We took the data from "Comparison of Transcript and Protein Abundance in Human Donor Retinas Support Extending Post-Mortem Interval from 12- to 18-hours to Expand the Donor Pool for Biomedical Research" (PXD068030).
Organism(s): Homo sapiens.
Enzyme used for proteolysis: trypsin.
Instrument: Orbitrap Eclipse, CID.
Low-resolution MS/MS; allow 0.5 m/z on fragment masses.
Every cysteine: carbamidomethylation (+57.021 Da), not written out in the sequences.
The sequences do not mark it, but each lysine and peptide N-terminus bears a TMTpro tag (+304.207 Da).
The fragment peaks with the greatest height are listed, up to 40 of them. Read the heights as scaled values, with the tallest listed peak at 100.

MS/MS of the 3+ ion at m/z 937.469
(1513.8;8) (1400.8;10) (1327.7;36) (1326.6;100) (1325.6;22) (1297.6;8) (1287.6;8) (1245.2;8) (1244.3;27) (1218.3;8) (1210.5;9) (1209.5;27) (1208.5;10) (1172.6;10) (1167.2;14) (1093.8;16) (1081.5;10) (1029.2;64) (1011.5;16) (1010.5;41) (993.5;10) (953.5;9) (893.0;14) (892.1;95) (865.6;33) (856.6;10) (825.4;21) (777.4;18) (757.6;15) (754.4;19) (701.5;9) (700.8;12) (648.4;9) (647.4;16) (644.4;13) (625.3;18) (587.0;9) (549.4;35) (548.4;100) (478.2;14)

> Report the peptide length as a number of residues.
A total of 23 residues.

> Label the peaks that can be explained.
y4 (478.2) | y5 (625.3) | y6 (754.4) | y7 (825.4) | y8 (953.5) | y9 (1010.5) | y10 (1081.5) | y12 (1297.6) | b4 (777.4) | b8 (1172.6) | b8++ (587.0) | b9 (1287.6) | b9++ (644.4) | b10 (1400.8) | b11 (1513.8) | b11++ (757.6) | b13++ (865.6) | b17++ (1029.2) | b18++ (1093.8) | b19++ (1167.2) | b14-H2O++ (892.1) | b21-H2O++ (1244.3) | b13-H2O++ or b5-H2O (856.6) | b16++ or y9-NH3 (993.5) | y9 isotope (1011.5)

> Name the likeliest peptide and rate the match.
IDDEPANLDILDTAGQAEFTAMR
Confidence: 0.99

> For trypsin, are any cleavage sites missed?
None.

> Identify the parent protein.
GTP-binding protein Rit1 (RIT1, Q92963), residues 64 to 86.

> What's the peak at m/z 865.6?
m/z 865.6: b13++, the first 13 residues (IDDEPANLDILDT), charge 2+.

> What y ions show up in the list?
y4, y5, y6, y7, y8, y9, y10 and y12.